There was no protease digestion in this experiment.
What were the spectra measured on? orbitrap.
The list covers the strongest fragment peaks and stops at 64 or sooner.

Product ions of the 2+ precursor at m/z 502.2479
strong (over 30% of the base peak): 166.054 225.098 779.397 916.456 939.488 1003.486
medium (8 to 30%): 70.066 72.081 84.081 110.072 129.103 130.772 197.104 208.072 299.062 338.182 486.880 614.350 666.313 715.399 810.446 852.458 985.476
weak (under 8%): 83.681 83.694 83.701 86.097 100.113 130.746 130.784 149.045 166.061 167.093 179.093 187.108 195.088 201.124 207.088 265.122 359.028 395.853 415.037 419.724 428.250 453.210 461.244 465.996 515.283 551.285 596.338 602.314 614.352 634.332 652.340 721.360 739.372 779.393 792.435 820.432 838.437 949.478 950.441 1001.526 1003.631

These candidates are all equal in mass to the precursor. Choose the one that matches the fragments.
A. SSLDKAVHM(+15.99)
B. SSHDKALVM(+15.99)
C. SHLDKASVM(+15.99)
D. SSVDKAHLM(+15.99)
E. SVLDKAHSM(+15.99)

Best fit: C
Matched b and y ions: 5 for A, 6 for B, 13 for C, 4 for D and 6 for E.

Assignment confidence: 0.99
Peak annotations:
166.05 y1
265.12 y2
551.29 y5
666.31 y6
779.40 y7
916.46 y8
225.10 b2
338.18 b3
453.21 b4
652.34 b6
739.37 b7
838.44 b8
419.72 b8++
201.12 y2-CH4SO
602.31 y6-CH4SO
715.40 y7-CH4SO
852.46 y8-CH4SO
207.09 b2-H2O
634.33 b6-H2O
721.36 b7-H2O
820.43 b8-H2O
197.10 a2
810.45 a8
1003.49 precursor
187.11 internal-SV
428.25 internal-LDKA
72.08 imm V
84.08 imm K-NH3
86.10 imm L/I
110.07 imm H